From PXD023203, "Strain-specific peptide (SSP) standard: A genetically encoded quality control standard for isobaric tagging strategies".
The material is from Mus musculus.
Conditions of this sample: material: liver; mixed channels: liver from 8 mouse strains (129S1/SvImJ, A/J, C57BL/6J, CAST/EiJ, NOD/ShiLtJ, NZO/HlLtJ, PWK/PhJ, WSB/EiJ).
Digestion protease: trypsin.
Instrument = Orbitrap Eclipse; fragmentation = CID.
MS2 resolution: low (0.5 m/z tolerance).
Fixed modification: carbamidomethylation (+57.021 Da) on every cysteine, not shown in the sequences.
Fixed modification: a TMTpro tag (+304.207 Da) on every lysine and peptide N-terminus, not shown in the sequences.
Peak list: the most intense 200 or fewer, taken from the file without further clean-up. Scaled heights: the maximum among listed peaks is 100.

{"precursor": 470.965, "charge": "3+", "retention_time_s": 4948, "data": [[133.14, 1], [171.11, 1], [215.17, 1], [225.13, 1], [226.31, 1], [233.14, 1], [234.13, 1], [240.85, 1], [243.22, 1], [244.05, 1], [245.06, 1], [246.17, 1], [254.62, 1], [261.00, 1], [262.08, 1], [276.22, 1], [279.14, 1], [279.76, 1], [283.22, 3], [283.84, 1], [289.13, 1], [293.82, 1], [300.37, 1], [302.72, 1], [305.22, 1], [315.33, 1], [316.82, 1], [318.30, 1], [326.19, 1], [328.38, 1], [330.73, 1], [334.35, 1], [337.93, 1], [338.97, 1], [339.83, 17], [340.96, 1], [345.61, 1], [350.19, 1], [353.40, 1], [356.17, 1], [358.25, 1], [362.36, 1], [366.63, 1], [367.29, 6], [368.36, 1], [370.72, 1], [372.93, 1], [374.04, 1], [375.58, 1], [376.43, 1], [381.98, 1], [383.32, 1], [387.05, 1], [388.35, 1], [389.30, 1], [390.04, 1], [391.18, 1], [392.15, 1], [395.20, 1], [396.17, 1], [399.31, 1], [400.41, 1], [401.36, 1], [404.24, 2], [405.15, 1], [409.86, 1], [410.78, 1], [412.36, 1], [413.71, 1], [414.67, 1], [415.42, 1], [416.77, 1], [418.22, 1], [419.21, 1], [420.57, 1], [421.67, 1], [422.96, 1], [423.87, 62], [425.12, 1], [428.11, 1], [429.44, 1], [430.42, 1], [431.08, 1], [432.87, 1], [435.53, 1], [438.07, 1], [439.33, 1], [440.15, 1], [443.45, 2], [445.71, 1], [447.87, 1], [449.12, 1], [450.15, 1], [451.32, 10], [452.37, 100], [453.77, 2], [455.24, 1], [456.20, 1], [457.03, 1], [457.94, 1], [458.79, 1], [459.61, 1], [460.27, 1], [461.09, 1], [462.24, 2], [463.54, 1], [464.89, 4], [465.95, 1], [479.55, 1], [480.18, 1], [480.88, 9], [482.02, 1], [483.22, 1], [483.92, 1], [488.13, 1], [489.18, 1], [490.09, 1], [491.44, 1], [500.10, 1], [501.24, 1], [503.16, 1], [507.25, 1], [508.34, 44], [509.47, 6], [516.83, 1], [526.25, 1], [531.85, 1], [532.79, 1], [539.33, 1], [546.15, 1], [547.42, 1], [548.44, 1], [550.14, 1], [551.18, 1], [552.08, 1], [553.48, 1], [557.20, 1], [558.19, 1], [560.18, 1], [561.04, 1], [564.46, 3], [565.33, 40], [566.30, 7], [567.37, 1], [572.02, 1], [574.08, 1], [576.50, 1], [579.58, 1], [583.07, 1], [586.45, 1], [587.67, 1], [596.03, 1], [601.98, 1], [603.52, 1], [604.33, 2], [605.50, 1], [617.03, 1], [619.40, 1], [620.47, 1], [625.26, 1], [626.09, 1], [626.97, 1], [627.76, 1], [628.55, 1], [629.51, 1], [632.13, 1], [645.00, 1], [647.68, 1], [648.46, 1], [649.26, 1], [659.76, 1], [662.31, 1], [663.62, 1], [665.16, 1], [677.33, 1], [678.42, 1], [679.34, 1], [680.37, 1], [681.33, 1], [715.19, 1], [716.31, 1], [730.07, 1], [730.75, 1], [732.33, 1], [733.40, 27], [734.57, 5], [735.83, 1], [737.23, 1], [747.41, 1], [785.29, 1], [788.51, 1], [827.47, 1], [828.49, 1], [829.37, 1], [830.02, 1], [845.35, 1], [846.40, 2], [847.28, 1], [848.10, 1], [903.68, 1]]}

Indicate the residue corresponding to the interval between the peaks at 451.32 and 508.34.
That is a gap of 57.02, so it matches glycine (G) (residue mass 57.02).

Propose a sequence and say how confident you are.
VSLELGGK (prob. 99%)

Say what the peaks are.
283.22 (y3++), 339.83 (y4++), 367.29 (b4++), 423.87 (b5++), 451.32 (y1+), 452.37 (b6++), 464.89 (p-H2O+++), 480.88 (b7++), 508.34 (y2+), 509.47 (y2+ 13C), 565.33 (y3+), 566.30 (y3+ 13C), 733.40 (b4+), 734.57 (b4+ 13C)

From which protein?
Cytosolic 10-formyltetrahydrofolate dehydrogenase (Aldh1l1, Q8R0Y6), residues 670 to 677; the same sequence is also encoded elsewhere (other genes: 1).